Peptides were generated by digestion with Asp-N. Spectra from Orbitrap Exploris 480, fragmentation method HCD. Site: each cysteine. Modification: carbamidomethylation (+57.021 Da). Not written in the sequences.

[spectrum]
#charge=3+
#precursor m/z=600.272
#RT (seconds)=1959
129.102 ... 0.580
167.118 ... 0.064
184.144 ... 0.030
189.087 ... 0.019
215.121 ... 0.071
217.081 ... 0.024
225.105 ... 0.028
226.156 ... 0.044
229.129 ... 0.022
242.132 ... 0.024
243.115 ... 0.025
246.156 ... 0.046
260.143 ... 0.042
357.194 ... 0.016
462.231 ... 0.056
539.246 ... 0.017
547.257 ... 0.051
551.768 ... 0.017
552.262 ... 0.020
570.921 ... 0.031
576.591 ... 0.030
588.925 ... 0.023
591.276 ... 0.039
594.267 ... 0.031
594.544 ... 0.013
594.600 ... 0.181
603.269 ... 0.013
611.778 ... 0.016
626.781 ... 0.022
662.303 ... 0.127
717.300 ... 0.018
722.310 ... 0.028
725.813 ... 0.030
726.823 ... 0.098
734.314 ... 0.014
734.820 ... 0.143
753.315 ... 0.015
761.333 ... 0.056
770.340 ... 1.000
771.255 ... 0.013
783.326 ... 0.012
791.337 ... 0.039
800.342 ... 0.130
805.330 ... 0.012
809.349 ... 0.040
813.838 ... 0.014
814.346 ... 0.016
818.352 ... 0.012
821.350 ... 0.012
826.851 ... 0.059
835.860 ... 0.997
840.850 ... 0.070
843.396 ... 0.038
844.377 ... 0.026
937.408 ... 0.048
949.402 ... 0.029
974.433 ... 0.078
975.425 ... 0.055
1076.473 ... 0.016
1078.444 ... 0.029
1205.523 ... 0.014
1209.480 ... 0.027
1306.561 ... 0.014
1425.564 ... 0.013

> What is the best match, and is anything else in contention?
KMSETERQSMESERA
Match confidence: almost certain

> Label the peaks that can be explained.
189.087: internal-SE-CO; 217.081: internal-SE; 229.129: y(2)-NH3; 242.132: b(2)-H2O; 243.115: b(2)-NH3; 246.156: y(2); 260.143: b(2); 462.231: y(4); 547.257: y(9)²⁺; 591.276: y(5); 594.267: parent-H2O³⁺; 594.600: parent-NH3³⁺; 603.269: y(10)-NH3²⁺; 611.778: y(10)²⁺; 662.303: y(11)²⁺; 722.310: y(6); 726.823: y(12)²⁺; 761.333: y(13)-H2O²⁺; 770.340: y(13)²⁺; 791.337: y(7)-H2O; 809.349: y(7); 826.851: y(14)-H2O²⁺; 835.860: y(14)²⁺; 937.408: y(8); 1076.473: y(9)-NH3; 1205.523: y(10)-NH3; 1306.561: y(11)-NH3

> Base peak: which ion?
For m/z 770.340, the assignment is y(13)²⁺: the last 13 residues (SETERQSMESERA), charge 2+.

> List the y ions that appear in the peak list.
y2, y4, y5, y6, y7, y8, y9, y10, y11, y12, y13 and y14.

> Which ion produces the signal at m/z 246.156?
Assignment for m/z 246.156: y(2), i.e. the last 2 residues (RA), charge 1+.